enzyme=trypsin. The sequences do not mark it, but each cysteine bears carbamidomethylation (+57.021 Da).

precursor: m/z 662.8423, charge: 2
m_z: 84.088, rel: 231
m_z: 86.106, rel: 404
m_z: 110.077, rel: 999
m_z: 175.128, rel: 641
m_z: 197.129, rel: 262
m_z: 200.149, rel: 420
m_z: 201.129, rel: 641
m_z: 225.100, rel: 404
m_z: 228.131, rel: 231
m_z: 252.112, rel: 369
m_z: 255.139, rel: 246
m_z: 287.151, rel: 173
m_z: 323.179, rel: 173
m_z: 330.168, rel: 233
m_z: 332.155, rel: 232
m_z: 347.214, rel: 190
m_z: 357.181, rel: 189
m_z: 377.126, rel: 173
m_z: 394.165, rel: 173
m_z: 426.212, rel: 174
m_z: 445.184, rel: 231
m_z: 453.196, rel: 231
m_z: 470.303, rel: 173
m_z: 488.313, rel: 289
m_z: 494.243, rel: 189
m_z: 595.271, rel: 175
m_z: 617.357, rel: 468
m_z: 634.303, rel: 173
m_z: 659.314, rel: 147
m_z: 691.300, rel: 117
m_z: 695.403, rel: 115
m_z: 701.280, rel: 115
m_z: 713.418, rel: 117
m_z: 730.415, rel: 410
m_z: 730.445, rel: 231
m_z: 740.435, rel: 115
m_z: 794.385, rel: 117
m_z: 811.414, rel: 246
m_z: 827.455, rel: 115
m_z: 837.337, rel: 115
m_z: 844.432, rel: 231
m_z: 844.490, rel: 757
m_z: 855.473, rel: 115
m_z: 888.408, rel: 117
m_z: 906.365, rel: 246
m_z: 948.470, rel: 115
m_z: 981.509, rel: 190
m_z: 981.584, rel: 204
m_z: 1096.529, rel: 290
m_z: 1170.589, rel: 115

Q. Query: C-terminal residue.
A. Arginine, written R.

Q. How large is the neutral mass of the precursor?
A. 1323.670 Da, the result of (m/z minus 1.00728) times 2.

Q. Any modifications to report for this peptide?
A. No, none.

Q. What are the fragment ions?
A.
488.31 y4
617.36 y5
730.45 y6
844.49 y7
470.30 y4-H2O
713.42 y6-NH3
827.46 y7-NH3
691.30 b6-NH3
906.37 b8-H2O
201.13 a2
330.17 internal IES
357.18 internal NIE

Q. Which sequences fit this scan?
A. DIDHNIESIIR, probability 99%

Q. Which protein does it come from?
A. Formamidase (amiF, O25836, Helicobacter pylori), residues 31 to 41.

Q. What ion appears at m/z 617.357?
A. Identity of m/z 617.357: y5 - the last 5 residues (ESIIR), charge 1+.

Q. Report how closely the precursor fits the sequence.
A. Error -6.2 ppm vs. calculated m/z 662.8464.

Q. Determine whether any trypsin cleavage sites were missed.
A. No site was missed.